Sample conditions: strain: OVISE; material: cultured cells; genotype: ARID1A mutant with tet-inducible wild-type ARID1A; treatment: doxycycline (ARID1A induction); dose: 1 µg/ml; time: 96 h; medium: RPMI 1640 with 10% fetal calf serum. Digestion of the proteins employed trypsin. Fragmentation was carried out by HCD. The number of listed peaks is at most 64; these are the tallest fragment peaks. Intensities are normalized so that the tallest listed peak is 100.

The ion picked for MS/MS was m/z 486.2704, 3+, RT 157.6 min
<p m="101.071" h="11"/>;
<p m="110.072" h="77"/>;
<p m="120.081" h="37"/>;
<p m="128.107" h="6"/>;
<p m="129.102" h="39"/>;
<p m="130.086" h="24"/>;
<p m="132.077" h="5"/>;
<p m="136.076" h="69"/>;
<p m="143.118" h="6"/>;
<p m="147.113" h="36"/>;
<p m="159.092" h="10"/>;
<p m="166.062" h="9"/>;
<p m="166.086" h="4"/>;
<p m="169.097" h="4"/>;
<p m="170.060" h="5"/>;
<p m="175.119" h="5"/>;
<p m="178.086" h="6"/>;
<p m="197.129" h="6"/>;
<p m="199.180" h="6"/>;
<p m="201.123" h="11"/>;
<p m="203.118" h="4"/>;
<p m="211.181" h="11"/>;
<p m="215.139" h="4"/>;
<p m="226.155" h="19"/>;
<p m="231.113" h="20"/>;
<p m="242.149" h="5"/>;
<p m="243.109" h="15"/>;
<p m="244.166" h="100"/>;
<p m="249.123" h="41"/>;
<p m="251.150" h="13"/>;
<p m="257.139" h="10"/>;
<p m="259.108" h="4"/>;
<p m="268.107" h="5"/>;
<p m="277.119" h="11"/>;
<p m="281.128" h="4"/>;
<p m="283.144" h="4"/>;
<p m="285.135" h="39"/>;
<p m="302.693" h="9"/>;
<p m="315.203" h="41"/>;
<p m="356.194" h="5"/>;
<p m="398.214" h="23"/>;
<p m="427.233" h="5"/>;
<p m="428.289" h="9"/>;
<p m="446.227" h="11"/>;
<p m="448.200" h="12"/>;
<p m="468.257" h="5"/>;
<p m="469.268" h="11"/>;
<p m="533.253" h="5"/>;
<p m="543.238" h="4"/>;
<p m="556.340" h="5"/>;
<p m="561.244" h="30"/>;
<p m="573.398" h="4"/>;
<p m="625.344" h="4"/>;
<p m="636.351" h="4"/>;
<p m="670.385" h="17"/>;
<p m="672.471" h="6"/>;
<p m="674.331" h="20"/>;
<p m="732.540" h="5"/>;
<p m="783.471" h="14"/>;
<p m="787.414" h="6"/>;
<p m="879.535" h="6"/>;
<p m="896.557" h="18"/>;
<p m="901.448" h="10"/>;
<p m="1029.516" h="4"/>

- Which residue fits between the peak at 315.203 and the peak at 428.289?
  Difference 113.086, in line with leucine or isoleucine (L/I) (residue mass 113.084).

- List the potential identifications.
  (+42.01)-AYFHLLNQIAPK (prob. 0.99)

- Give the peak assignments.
  244.166 = y2 | 110.072 = imm(H) | 136.076 = imm(Y) | 249.123 = a2 | 315.203 = y3 | 285.135 = int. FH | 129.102 = y1-H2O | 120.081 = imm(F) | 147.113 = y1 | 561.244 = b4 | 130.086 = y1-NH3 | 674.331 = b5 | 226.155 = y2-H2O | 896.557 = y8 | 670.385 = y6 | 243.109 = int. NQ | 783.471 = y7 | 251.150 = int. HL | 448.200 = int. YFH | 101.071 = imm(Q) | 277.119 = b2 | 257.139 = int. FH-CO | 901.448 = b7 | 428.289 = y4 | 787.414 = b6 | 879.535 = y8-NH3 | 242.149 = int. QI | 356.194 = int. LNQ | 556.340 = y5 | 533.253 = a4 | 427.233 = int. NQIA | 259.108 = b2-H2O | 281.128 = b4++ | 1029.516 = b8 | 169.097 = int. AP | 543.238 = b4-H2O

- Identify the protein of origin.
  Plastin-1 (PLS1, Q14651), residues 300 to 311; it is shared, with other genes numbering 1.